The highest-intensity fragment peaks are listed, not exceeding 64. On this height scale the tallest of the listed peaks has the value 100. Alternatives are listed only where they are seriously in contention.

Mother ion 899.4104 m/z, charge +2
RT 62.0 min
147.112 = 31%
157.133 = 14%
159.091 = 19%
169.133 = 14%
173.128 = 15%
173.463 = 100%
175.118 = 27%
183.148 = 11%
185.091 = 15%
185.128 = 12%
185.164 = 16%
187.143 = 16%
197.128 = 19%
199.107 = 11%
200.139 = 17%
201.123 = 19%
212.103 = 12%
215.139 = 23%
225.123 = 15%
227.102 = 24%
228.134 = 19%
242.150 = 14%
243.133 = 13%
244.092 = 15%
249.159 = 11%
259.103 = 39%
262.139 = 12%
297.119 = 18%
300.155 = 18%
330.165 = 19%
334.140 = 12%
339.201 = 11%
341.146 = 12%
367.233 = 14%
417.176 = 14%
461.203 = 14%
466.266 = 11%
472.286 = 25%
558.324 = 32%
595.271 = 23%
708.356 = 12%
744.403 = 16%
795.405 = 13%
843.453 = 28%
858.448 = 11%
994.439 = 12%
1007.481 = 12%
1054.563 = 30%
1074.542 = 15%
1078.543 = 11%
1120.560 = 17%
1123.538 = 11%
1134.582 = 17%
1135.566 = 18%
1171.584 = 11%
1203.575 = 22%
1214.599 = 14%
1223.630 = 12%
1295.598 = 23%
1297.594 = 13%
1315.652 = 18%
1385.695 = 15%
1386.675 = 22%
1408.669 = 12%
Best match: SNGMIC[Carbamidomethyl]GLQEIGFEDK
Confidence in the match: 0.99
Precursor error: -0.6 ppm | Bonds covered: 9 of 15 | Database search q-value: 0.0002
Annotated peaks: y1 = 147.112 | b3 = 259.103 | y2 = 262.139 | y5 = 595.271 | y6 = 708.356 | y9 = 1078.543 | y10 = 1135.566 | y11 = 1295.598 | y12 = 1408.669

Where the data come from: Cecal microbial cells incubated anaerobically at 37 °C in 10-fold diluted Gifu medium with 4 g/l inulin or U-13C-inulin; proteins trypsin-digested; label-free DDA LC-MS/MS on Orbitrap Fusion. The proteins were cleaved with trypsin. Spectra were acquired by HCD fragmentation; the instrument was Orbitrap Fusion.